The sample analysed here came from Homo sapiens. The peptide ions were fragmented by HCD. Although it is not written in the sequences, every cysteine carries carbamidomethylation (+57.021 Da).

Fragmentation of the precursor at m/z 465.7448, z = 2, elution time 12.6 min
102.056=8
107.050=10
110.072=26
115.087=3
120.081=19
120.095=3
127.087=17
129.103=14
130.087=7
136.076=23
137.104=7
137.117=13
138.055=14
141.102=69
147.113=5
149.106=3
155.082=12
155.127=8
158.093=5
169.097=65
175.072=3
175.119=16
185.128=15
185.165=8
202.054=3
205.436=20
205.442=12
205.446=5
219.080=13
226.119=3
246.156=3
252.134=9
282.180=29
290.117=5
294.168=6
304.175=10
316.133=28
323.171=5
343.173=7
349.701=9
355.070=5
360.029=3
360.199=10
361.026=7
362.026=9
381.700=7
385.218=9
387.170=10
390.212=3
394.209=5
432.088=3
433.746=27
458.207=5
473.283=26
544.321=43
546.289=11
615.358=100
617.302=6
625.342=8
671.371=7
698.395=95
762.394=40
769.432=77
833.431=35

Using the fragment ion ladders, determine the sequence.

The precursor ion at m/z 465.7448 carries charge 2+, so its neutral mass is 929.475 Da.

Starting from water plus a proton (19.018), the y series reads from the C-terminus:
y1 175.119: +156.101 = R
y2 246.156: +71.037 = A
y3 360.199: +114.043 = N
y4 473.283: +113.084 = L/I
y5 544.321: +71.038 = A
y6 615.358: +71.037 = A
y7 762.394: +147.036 = M(+15.99)
y8 833.431: +71.037 = A
Final y -> MH+: 97.05 = P

b ladder, read from the N-terminal end, beginning with a proton (1.007):
b2 169.097: +168.090 = a gap, perhaps A + P
b3 316.133: +147.036 = M(+15.99)
b4 387.170: +71.037 = A
b5 458.207: +71.037 = A

Result: PAM[+15.9949]AAINAR, 929.475 Da (calculated). The masses do not tell L from I, so that choice is not read from the ladders.

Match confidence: near certain, 99%
What each peak is: [(175.119, "y1+"), (246.156, "y2+"), (360.199, "y3+"), (473.283, "y4+"), (544.321, "y5+"), (615.358, "y6+"), (762.394, "y7+"), (381.700, "y7++"), (833.431, "y8+"), (169.097, "b2+"), (316.133, "b3+"), (387.170, "b4+"), (458.207, "b5+"), (158.093, "y1-NH3+"), (343.173, "y3-NH3+"), (698.395, "y7-CH4SO+"), (349.701, "y7-CH4SO++"), (769.432, "y8-CH4SO+"), (252.134, "b3-CH4SO+"), (323.171, "b4-CH4SO+"), (394.209, "b5-CH4SO+"), (141.102, "a2+"), (433.746, "prec-CH4SO++"), (185.128, "int AI"), (219.080, "int AM[+15.9949]"), (290.117, "int AM[+15.9949]A")]